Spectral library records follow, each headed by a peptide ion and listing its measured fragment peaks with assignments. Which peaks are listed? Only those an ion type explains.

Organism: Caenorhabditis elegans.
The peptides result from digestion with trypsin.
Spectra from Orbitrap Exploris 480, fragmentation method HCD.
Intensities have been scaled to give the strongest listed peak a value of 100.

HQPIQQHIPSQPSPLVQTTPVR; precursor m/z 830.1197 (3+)
175.118 12 (y1)
248.112 9 (b2-18)
249.096 26 (b2-17)
266.123 78 (b2)
295.139 27 (int(PSQ-18))
313.151 19 (int(PSQ))
435.220 62 (b7^2)
491.762 38 (b8^2)
505.801 17 (y9^2)
597.846 10 (y11^2)
604.317 26 (b5)
638.831 11 (b11-18^2)
647.828 9 (b11^2)
648.329 12 (b11^2 iso1)
701.387 11 (y6)
717.403 40 (int(PIQQHI))
732.379 25 (b6)
745.398 8 (y14-17^2)
753.919 19 (y14^2)
754.417 29 (y14^2 iso1)
800.458 8 (y7)
810.453 8 (y15^2)
824.429 8 (parent-17^3)
869.432 28 (b7)
954.519 8 (a8)
982.520 50 (b8)
1010.589 28 (y9)
1097.637 10 (y10)
1112.115 42 (y20^2)
1194.676 82 (y11)
1294.662 9 (b11)
1409.780 7 (y13)
1506.822 100 (y14)
P(correct): 99%